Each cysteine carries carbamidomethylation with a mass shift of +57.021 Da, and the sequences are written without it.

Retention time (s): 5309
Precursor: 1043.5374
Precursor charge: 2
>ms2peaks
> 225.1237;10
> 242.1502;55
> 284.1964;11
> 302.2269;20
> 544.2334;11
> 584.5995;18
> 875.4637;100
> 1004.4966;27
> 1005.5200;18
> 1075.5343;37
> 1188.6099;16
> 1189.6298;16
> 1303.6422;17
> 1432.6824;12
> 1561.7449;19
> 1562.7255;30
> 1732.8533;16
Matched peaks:
875.4637: y7
1004.4966: y8 +E
1075.5343: y9 +A
1188.6099: y10 +L
1303.6422: y11 +D
1432.6824: y12 +E
1561.7449: y13 +E
242.1502: b2 +LQ
225.1237: b2-NH3
284.1964: internal-LGI
Plausible peptides: {"LQLGIEEDLAEPSK(lac)SQTR": "40%"}
Observed mass: 2085.060 Da

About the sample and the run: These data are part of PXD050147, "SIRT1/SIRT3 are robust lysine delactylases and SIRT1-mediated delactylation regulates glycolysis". Species: Homo sapiens. Recorded for this sample: strain: HepG2; material: cells; health: hepatoblastoma; genotype: wild type; extract: lysine lactylation peptide enrichment (pan anti-Kla). Digestion was done with trypsin. The peptide ions were fragmented by HCD; the mass spectrometer was Q Exactive HF.